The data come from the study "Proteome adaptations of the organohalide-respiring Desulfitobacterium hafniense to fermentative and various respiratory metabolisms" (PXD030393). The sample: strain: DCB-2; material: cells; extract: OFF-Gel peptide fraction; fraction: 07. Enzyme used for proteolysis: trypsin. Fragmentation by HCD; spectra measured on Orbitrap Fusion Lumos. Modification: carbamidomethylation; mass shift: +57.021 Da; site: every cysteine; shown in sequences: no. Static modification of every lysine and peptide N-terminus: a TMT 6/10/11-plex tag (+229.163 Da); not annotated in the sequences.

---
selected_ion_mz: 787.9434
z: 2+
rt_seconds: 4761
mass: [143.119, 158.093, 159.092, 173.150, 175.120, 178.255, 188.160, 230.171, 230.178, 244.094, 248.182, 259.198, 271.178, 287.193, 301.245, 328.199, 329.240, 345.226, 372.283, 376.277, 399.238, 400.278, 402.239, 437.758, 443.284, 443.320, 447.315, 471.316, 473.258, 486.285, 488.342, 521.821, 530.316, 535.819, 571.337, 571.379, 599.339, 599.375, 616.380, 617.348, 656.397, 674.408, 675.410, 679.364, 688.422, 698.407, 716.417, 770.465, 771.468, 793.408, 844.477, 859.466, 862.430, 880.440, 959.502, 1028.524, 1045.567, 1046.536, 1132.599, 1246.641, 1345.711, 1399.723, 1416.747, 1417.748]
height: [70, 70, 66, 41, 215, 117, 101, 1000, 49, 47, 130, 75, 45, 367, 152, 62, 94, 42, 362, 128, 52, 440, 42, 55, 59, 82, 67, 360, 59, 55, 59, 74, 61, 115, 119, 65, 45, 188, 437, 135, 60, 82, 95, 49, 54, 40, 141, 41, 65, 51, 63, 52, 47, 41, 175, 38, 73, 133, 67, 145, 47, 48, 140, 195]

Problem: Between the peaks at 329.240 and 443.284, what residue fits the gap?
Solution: The difference is 114.044, which corresponds to asparagine (N), residue mass 114.043.

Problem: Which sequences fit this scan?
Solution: VNSSVQDSLAGIR
Confidence: 99%

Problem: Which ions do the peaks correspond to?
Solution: y1 at 175.120, y3 at 345.226, y6 at 616.380, y8 at 859.466, y10 at 1045.567, y11 at 1132.599, y12 at 1246.641, b1 at 329.240, b2 at 443.284, b3 at 530.316, b4 at 617.348, b5 at 716.417, b6 at 844.477, b7 at 959.502, b8 at 1046.536, y1-NH3 at 158.093, y2-NH3 at 271.178, y3-NH3 at 328.199, y4-NH3 at 399.238, b4-H2O at 599.339, b5-H2O at 698.407, b8-H2O at 1028.524, a1 at 301.245, a5 at 688.422, cleaved tag at 230.171

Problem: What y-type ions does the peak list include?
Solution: y1, y3, y6, y8, y10, y11 and y12.

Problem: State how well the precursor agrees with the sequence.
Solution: The expected m/z is 787.9386, making the error +6.1 ppm.

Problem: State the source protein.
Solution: ABC transporter related (Dhaf_2528, B8FUE1), residues 197 to 209.

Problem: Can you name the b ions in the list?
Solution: b1, b2, b3, b4, b5, b6, b7 and b8.